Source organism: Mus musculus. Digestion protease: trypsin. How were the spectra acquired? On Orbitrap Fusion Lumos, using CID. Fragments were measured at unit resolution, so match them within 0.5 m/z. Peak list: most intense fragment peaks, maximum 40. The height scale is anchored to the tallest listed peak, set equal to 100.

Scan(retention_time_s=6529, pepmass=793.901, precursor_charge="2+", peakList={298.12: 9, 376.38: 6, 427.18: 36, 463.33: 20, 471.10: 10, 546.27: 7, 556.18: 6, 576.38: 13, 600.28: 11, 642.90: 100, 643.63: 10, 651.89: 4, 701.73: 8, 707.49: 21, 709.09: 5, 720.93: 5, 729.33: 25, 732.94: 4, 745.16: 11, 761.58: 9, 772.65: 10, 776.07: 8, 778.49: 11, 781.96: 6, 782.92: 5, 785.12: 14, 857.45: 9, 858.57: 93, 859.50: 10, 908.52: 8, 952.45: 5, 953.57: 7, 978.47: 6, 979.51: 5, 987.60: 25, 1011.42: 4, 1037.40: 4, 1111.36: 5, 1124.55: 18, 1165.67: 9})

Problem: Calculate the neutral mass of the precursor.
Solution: From (m/z − 1.00728) × 2 we get 1585.787 Da.

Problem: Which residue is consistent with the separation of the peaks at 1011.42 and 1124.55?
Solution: Gap: 113.13 | Match: leucine or isoleucine (L/I) | Residue mass: 113.08

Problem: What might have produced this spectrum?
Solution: {"[Acetyl]-MEPAEEPGQISK[TMT6plex]": 0.99}

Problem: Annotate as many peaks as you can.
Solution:
376.38 y1
463.33 y2
471.10 b4
576.38 y3
600.28 b5
642.90 y10++
707.49 y11++
729.33 b6
761.58 y5
785.12 prec-H2O++
858.57 y6
859.50 y6 M+1
987.60 y7
1011.42 b9
1124.55 b10

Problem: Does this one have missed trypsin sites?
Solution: Zero missed sites.

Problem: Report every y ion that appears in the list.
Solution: y1, y2, y3, y5, y6, y7, y10 and y11.